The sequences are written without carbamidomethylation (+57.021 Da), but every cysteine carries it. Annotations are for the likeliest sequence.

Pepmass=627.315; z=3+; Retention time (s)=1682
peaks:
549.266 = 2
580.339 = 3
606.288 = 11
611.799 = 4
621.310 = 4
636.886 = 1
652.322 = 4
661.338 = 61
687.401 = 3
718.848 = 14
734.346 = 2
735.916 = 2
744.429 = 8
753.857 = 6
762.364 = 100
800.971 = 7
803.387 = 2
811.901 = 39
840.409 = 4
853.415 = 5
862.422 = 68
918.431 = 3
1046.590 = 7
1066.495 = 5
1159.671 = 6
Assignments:
  549.27 y5
  606.29 y6
  734.35 y7
  1066.50 y11
  611.80 y12 2+
  661.34 y13 2+
  718.85 y14 2+
  762.36 y15 2+
  811.90 y16 2+
  862.42 y17 2+
  853.42 b18 2+
  652.32 y13-H2O 2+
  753.86 y15-NH3 2+
  803.39 y16-NH3 2+
  621.31 prec-H2O 3+
Best candidate: GVTVSDVRGFGAQGGSTER
Certainty: almost certain, 99%
Modified residues: none
Molecular formula: C77H126N26O29
Explained intensity: 88%
Bonds covered: 11 of 18
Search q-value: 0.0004

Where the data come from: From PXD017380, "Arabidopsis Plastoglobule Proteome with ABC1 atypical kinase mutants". The analysed material came from Arabidopsis thaliana. Sample conditions: strain: Col-0; time: 2.5 weeks growth; medium: soil, 16 hour photoperiod. Enzymatic digestion was performed using trypsin. Mass spectrometer: Q Exactive.